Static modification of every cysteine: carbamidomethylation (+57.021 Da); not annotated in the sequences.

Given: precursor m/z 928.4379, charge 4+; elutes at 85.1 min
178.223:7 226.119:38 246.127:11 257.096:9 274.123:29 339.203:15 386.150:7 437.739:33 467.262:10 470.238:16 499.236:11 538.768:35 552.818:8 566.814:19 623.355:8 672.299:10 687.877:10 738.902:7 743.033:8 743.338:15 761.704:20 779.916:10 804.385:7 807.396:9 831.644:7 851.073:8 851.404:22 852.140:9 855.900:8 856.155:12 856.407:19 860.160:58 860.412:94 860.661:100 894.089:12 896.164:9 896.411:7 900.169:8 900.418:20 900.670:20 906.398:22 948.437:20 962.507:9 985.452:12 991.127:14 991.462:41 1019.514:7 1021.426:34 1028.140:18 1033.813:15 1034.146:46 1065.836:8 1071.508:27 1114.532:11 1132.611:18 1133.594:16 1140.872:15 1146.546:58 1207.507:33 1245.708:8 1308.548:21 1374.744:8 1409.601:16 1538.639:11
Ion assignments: a2 = 246.127, b2 = 274.123, PQL internal = 339.203, CPQ internal = 386.150, y8^2+ = 437.739, PQLQ internal = 467.262, b4 = 499.236, y10^2+ = 538.768, b12^2+ = 743.338, y21^3+ = 761.704, y22^3+ = 807.396, y23^3+ = 851.073, b7-NH3 = 851.404, y30^4+ = 860.160, y30^4+ iso1 = 860.412, y30^4+ iso2 = 860.661, y24^3+ = 894.089, y31^4+ = 900.169, y31^4+ iso1 = 900.418, y31^4+ iso2 = 900.670, y25^3+ = 948.437, y26^3+ = 991.127, y26^3+ iso1 = 991.462, y27^3+ = 1033.813, y27^3+ iso1 = 1034.146, y28^3+ = 1071.508, y30^3+ = 1146.546
Best hit: ICPQLQQYEMHGPEGLRVGYYDSDVMGRGQAR, probability 0.90
Molecular formula: C158H244N48O50S3 | Theoretical neutral mass: 3709.7188 Da | Precursor error: +1.0 ppm | Explained intensity: 60% | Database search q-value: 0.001 | Observed mass: 3709.722 Da

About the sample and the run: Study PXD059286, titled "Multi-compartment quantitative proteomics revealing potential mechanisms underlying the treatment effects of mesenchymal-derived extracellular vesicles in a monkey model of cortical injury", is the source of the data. Taxonomy: Macaca mulatta. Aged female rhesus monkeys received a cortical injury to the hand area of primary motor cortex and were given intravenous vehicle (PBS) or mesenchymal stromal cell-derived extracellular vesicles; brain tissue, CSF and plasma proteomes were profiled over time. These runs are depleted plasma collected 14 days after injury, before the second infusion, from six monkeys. Experimental condition: material: depleted plasma; health: cortical injury of primary motor cortex; time: 14 days after injury (before second infusion). For digestion, trypsin was used. Spectra from Orbitrap Fusion Lumos, fragmentation method HCD.